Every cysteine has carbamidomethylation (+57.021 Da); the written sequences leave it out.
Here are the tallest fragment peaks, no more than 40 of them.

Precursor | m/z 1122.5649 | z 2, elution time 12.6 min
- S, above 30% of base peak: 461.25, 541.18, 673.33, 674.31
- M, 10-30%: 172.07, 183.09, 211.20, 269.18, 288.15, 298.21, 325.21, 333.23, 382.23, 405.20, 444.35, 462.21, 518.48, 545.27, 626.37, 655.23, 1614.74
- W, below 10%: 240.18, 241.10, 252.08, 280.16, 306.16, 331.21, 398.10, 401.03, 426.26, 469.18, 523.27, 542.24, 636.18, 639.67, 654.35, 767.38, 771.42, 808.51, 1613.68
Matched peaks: y6 = 673.33 | y4 = 461.25 | y6 M+1 = 674.31 | b3 = 269.18 | b4 = 382.23 | y4 M+1 = 462.21 | b2 = 172.07 | b3-NH3 = 252.08 | b5 = 469.18 | y7-NH3 = 771.42 | b8-NH3 = 808.51 | y13++ = 767.38
Proposed peptide: GNPLSQDILNLYQDPDGTRK - 0.90
Mods: none
Elemental formula: C96H154N28O34
Calculated monoisotopic mass: 2243.1182 Da
Matched intensity: 46%
Backbone bonds with an ion: 7 of 19
Residues whose order the peaks leave open: G1-N2, Q6-D7, I8-D14, P15-D16, G17-K20

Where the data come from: The protease here was trypsin. Mass spectrometer used: Orbitrap Fusion Lumos. The fragment scans are low resolution (about ±0.5 m/z).